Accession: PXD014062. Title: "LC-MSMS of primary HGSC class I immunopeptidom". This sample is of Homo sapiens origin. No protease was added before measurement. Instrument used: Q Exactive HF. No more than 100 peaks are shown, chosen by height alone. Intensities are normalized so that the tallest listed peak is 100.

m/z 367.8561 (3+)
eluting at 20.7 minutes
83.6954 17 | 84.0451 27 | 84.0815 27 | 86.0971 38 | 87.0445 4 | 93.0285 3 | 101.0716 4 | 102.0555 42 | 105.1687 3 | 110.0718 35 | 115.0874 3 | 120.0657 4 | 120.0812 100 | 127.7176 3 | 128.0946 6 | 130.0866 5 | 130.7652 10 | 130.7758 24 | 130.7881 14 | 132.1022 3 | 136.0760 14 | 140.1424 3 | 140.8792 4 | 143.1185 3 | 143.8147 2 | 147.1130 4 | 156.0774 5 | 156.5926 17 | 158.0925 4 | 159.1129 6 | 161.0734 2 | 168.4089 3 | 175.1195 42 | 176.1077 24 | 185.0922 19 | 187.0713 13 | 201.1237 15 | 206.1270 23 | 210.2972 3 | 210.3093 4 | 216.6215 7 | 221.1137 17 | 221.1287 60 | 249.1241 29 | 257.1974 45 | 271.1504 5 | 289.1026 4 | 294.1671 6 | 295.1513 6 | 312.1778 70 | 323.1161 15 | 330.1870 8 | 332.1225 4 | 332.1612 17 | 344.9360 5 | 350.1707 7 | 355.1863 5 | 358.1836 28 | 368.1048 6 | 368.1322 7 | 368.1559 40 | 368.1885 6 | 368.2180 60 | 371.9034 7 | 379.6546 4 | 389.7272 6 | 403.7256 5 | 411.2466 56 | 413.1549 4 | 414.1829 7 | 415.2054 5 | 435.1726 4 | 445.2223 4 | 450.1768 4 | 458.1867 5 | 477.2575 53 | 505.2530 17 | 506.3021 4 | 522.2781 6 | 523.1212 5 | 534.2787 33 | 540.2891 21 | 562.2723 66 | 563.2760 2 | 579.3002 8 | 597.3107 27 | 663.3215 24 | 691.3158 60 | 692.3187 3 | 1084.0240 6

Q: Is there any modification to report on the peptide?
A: No modifications to list.

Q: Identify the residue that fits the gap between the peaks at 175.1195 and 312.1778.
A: Gap: 137.0583 | Match: histidine (H) | Residue mass: 137.0589

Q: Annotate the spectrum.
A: 175.1195 is y1 +R, 312.1778 is y2 +H, 156.5926 is y2^2, 411.2466 is y3 +V, 206.1270 is y3^2, 540.2891 is y4 +E, 597.3107 is y5 +G, 271.1504 is b3 +GRG, 358.1836 is b4 +S, 505.2530 is b5 +F, 562.2723 is b6 +G, 691.3158 is b7 +E, 158.0925 is y1-NH3, 294.1671 is y2-H2O, 295.1513 is y2-NH3, 522.2781 is y4-H2O, 579.3002 is y5-H2O, 330.1870 is a4, 477.2575 is a5, 534.2787 is a6, 663.3215 is a7, 187.0713 is int(GE), 84.0451 is immonium E-H2O, 102.0555 is immonium E, 110.0718 is immonium H, 120.0812 is immonium F, 563.2760 is b6 isotope, 692.3187 is b7 isotope

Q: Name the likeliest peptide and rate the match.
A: GRGSFGEVHR 0.99

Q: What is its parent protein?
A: Mitogen-activated protein kinase kinase kinase 14 (MAP3K14, Q99558), residues 407 to 416.

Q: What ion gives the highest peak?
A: Peak m/z 120.0812 -> immonium F: the immonium ion of phenylalanine.

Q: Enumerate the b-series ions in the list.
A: b3, b4, b5, b6 and b7.

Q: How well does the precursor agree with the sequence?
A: We calculate m/z 367.8565, so the error is -1.0 ppm.